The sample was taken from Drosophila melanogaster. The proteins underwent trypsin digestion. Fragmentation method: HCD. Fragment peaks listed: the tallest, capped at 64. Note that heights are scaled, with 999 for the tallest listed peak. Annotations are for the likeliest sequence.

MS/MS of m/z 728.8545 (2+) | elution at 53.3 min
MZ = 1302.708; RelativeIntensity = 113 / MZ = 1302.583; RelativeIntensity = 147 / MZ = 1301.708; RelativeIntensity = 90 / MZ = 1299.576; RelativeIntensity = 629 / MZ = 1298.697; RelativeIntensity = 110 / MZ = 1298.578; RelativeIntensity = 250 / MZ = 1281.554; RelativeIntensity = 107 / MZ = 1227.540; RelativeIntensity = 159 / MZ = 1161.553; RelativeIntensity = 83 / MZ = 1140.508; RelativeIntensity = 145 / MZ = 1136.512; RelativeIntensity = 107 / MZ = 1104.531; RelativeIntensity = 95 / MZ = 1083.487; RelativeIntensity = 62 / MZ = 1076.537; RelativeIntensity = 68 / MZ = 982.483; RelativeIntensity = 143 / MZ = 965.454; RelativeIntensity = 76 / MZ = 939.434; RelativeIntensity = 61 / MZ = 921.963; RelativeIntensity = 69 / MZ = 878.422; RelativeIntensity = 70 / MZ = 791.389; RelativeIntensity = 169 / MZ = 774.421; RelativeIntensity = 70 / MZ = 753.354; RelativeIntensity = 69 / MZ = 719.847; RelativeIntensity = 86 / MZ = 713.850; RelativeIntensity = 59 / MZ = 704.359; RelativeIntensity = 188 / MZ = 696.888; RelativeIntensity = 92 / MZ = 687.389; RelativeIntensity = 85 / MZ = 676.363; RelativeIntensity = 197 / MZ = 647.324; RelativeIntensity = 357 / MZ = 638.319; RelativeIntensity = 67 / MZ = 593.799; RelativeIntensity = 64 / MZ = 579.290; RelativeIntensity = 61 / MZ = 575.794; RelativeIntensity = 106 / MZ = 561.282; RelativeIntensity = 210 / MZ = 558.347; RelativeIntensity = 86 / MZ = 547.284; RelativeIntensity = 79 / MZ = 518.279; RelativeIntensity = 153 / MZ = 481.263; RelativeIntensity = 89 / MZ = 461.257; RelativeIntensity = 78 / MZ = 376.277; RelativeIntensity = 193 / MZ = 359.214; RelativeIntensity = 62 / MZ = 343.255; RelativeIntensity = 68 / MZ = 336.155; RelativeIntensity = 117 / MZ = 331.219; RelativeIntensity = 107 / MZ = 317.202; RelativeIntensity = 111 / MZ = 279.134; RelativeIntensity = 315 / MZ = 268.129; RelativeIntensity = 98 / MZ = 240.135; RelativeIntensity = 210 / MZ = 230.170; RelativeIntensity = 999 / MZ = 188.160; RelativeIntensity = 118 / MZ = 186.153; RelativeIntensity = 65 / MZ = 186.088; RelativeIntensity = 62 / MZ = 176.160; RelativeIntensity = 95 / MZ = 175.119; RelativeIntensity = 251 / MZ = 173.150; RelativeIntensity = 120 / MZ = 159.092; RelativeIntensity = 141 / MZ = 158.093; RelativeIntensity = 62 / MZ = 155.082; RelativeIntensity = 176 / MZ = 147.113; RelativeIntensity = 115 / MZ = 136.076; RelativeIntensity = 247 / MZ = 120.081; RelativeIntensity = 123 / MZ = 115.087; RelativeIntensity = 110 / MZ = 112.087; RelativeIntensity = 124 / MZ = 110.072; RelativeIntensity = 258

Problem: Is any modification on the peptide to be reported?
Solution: Yes. Reportable: a TMT 6/10/11-plex tag on the N-terminus.

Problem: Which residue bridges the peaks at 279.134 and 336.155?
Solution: The gap is 57.021, which matches glycine (G), residue mass 57.021.

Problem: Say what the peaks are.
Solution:
279.134,y2 +PY
336.155,y3 +G
579.290,y5 +SR
753.354,y7 +SS
939.434,y8 +W
1083.487,y10 +SG
1140.508,y11 +G
317.202,b1 +(tmt)-S
461.257,b3 +GS
518.279,b4 +G
704.359,b5 +W
791.389,b6 +S
878.422,b7 +S
965.454,b8 +S
561.282,b9^2 +R
638.319,b11^2 +GP
1104.531,b9-NH3
1161.553,b10-NH3
676.363,a5
719.847,prec-H2O^2
112.087,immonium R-NH3
136.076,immonium Y
159.092,immonium W
230.170,cleaved tag

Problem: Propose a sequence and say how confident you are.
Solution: (tmt)-SGSGWSSSRGPY
Certainty: 0.99

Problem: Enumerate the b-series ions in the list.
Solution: b1, b3, b4, b5, b6, b7, b8, b9 and b11.

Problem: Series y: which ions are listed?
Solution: y2, y3, y5, y7, y8, y10 and y11.

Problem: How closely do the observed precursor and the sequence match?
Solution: The calculated m/z equals 728.8545; accordingly, the error equals -0.1 ppm.